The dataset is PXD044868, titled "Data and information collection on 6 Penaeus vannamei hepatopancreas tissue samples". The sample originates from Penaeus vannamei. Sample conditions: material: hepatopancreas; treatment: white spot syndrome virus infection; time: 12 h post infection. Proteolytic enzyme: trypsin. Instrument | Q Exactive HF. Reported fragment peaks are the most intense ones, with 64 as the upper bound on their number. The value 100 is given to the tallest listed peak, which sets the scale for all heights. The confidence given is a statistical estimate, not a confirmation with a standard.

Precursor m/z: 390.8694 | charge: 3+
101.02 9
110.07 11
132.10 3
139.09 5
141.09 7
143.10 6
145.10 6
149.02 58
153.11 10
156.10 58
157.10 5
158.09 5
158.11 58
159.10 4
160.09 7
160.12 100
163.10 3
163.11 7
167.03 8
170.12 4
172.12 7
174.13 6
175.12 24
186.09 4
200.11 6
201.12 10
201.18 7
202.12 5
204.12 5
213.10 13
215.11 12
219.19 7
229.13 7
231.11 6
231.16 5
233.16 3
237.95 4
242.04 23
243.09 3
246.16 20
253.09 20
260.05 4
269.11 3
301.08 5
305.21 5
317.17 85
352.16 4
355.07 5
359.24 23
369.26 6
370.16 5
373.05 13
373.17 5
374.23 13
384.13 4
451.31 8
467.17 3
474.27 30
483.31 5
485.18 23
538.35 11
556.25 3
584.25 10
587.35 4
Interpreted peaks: [(175.12, "y1"), (246.16, "y2"), (359.24, "y3"), (474.27, "y4"), (587.35, "y5"), (370.16, "b3"), (485.18, "b4"), (243.09, "b4(2+)"), (584.25, "b5"), (158.09, "y1-NH3"), (229.13, "y2-NH3"), (467.17, "b4-H2O"), (556.25, "a5"), (110.07, "imm(H)")]
Call: TMHDVLDIAR
Conf.: very high, 99%
Mods: none
Chemical formula: C49H83N15O16S
Precursor mass error: +0.1 ppm
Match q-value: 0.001
From protein: Dipeptidase (C7M84_002357, A0A423TR38)
Location: 347-356
Organism: Penaeus vannamei
Measured neutral mass: 1169.586 Da